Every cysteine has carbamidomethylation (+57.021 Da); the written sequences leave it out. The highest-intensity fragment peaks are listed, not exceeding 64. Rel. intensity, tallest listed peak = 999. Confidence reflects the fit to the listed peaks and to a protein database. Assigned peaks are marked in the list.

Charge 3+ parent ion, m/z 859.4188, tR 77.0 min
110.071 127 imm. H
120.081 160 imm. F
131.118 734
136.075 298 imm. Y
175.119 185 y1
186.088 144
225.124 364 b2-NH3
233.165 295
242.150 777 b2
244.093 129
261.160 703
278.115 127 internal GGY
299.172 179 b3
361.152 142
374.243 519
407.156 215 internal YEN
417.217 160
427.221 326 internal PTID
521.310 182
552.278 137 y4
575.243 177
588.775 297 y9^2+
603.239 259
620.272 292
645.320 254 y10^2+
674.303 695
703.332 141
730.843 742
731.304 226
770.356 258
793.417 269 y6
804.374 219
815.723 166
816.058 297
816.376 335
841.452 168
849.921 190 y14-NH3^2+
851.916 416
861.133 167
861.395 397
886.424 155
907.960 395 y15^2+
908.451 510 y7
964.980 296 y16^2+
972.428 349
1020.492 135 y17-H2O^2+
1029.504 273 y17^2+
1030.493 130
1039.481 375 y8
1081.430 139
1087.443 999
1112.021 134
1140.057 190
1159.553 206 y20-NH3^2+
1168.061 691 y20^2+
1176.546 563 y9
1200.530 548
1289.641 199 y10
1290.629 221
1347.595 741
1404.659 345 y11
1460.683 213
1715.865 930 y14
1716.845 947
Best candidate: IQGGYENVPTIDIHMN(+0.98)QITFER
Conf.: near certain, 98%
Competing matches: none
Calculated mass: 2575.2377 Da; Precursor error: -1.2 ppm; Cleavages seen: 14 of 21; Residues whose order the peaks leave open: I1-Q2, G4-Y5, P9-I11, Q17-I18, T19-E21

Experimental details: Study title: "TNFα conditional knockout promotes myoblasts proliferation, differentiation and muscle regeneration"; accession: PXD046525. Taxon: Mus musculus. The sample: material: primary myoblasts; genotype: floxed control (Tnf flox); time: 2 days differentiation; extract: cytoplasmic protein fraction. Proteolysis: trypsin. MS/MS on Orbitrap Exploris 480, fragmentation by HCD.